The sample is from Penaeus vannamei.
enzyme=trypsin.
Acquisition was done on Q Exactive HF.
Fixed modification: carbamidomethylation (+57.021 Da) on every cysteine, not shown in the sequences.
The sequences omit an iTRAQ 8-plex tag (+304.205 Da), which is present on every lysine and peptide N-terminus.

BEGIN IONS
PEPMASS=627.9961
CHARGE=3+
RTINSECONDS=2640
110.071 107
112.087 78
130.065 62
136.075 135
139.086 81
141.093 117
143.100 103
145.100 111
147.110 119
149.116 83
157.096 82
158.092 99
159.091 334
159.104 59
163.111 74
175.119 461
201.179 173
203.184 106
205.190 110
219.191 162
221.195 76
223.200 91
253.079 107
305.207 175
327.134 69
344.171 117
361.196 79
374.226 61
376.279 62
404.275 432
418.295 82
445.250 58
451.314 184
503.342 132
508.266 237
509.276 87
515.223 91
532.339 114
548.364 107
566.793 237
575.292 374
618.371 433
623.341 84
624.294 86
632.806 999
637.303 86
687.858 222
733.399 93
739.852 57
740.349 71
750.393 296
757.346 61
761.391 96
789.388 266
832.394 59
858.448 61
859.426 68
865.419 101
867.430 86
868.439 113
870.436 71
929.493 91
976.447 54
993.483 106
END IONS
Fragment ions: 175.119 (y1); 361.196 (y2); 508.266 (y3); 637.303 (y4); 750.393 (y5); 865.419 (y6); 993.483 (y7); 575.292 (y8²⁺); 632.806 (y9²⁺); 739.852 (y11²⁺); 404.275 (b1); 503.342 (b2); 618.371 (b3); 733.399 (b4); 445.250 (b5²⁺); 509.276 (b6²⁺); 566.793 (b7²⁺); 623.341 (b8²⁺); 687.858 (b9²⁺); 761.391 (b10²⁺); 158.092 (y1-NH3); 344.171 (y2-NH3); 976.447 (y7-NH3); 624.294 (y9-NH3²⁺); 376.279 (a1); 112.087 (imm R-NH3); 159.091 (imm W); 740.349 (y11²⁺ 13C)
Proposed peptide: VVDDRQDLEFWR
Reliability: 0.99
Mods: only the fixed ones | Formula: C77[13C]7H128N23[15N]O25 | Calculated monoisotopic mass: 1880.9688 Da | Share of listed intensity explained: 60% | Cleavages seen: 11 of 11